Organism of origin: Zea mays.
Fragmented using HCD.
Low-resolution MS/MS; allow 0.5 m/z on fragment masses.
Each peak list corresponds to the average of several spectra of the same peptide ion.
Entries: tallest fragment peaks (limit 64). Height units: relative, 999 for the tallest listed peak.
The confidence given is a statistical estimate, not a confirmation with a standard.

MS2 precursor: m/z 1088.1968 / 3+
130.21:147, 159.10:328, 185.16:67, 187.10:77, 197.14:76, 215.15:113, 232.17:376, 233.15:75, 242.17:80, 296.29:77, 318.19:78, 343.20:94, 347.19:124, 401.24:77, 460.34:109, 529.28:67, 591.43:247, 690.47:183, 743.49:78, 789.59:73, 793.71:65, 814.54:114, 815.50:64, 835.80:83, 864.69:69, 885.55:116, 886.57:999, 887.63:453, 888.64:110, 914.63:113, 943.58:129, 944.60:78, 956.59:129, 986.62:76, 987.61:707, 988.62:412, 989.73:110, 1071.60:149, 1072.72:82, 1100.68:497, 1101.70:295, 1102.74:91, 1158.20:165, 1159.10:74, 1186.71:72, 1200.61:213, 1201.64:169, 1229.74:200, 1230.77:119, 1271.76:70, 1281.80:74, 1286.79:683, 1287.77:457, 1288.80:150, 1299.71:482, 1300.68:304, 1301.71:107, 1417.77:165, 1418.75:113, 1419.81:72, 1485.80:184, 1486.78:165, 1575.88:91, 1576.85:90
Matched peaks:
y2+ +GR: 232.17
y3+ +D: 347.19
y4+ +I: 460.34
y5+ +M: 591.43
y6+ +V: 690.47
y7+ +V: 789.59
y8+ +P: 886.57
y9+ +T: 987.61
y10+ +I: 1100.68
y11+ +E: 1229.74
y12+ +G: 1286.79
y13+ +M: 1417.77
y15+ +GT: 1575.88
b4+: 401.24
b7+ +EFH: 814.54
b8+ +A: 885.55
b9+ +A: 956.59
b10+ +D: 1071.60
b11+ +E: 1200.61
b12+ +V: 1299.71
b13+ +W: 1485.80
b13++: 743.49
y2-NH3+: 215.15
b12-H2O+: 1281.80
b17-H2O++: 914.63
a12+: 1271.76
imm(W): 159.10
b7+ M+1: 815.50
y8+ M+1: 887.63
y9+ M+1: 988.62
b10+ M+1: 1072.72
y10+ M+1: 1101.70
b11+ M+1: 1201.64
y11+ M+1: 1230.77
y12+ M+1: 1287.77
b12+ M+1: 1300.68
y13+ M+1: 1418.75
b13+ M+1: 1486.78
y15+ M+1: 1576.85
Candidate sequences:
1. ISLSEFHAADEVWTTGTMGEITPVVMIDGR	0.99
Share of listed intensity explained: 80%
Bonds covered: 21 of 29
Residues the ladder does not order: I1-S4, E5-H7, G16-T17, G29-R30